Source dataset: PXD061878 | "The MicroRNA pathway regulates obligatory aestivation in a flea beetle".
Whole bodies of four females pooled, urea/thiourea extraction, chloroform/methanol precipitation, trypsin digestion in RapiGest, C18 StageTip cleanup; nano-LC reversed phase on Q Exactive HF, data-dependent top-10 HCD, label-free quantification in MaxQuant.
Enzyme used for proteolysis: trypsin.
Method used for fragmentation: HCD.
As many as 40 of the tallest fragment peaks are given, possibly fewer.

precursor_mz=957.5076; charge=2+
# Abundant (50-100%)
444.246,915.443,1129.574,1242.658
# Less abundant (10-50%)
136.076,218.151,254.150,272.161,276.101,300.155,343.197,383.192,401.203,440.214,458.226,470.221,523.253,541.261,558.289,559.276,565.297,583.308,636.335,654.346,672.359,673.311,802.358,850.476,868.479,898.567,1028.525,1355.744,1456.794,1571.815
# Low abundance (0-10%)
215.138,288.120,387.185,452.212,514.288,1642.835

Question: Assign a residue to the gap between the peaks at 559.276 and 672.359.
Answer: The step is 113.083; leucine or isoleucine (L/I) has residue mass 113.084 and matches it.

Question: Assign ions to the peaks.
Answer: y2 +AK = 218.151, y4 +PE = 444.246, y5 +N = 558.289, y6 +D = 673.311, y7 +E = 802.358, y8 +I = 915.443, y9 +I = 1028.525, y10 +T = 1129.574, y10²⁺ = 565.297, y11 +I = 1242.658, y12 +I = 1355.744, y13 +T = 1456.794, y14 +D = 1571.815, b3 +ASI = 272.161, b4 +A = 343.197, b5 +D = 458.226, b6 +T = 559.276, b7 +I = 672.359, b3-H2O = 254.150, b5-H2O = 440.214, b6-H2O = 541.261, b7-H2O = 654.346, b9-H2O = 868.479, internal-TI = 215.138, internal-ADT = 288.120, internal-IAD = 300.155, internal-SIAD = 387.185, internal-IADT = 401.203

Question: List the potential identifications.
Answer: ASIADTIITIIEDNPEAK (confidence 0.99)

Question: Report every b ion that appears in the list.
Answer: b3, b4, b5, b6 and b7.

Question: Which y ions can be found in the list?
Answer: y2, y4, y5, y6, y7, y8, y9, y10, y11, y12, y13 and y14.

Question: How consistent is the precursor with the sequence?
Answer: The calculated value is m/z 957.5069, and the resulting error is +0.7 ppm.

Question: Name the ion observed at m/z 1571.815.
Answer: m/z 1571.815, ion y14, the last 14 residues (DTIITIIEDNPEAK), charge 1+.